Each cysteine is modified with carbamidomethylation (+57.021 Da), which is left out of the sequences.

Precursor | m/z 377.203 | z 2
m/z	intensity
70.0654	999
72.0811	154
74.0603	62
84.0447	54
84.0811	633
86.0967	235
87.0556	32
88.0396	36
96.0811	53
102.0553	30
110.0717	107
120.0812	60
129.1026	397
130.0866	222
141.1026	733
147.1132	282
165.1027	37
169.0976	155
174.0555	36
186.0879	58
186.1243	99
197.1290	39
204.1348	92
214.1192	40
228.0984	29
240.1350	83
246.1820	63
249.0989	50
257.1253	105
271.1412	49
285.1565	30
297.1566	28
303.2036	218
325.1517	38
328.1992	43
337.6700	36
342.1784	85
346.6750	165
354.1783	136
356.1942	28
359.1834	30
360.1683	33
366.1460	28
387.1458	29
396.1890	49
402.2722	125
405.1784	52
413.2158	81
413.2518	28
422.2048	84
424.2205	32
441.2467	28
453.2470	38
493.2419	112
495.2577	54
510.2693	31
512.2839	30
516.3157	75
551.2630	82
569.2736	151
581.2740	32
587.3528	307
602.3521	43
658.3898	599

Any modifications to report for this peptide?
Yes - phosphorylation on S3.

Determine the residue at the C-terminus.
It is lysine (K).

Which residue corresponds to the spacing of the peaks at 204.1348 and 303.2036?
The interval measures 99.0688 and matches valine (V), residue mass 99.0684.

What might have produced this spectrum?
#1 LAS(ph)VVGK (99%)

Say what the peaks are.
72.08 imm V, 84.08 imm K-NH3, 86.10 imm L/I, 129.10 y1-H2O, 130.09 y1-NH3, 147.11 y1, 186.12 y2-H2O, 204.13 y2, 303.20 y3, 366.15 internal S(ph)VV, 402.27 y4, 551.26 y5-H2O, 569.27 y5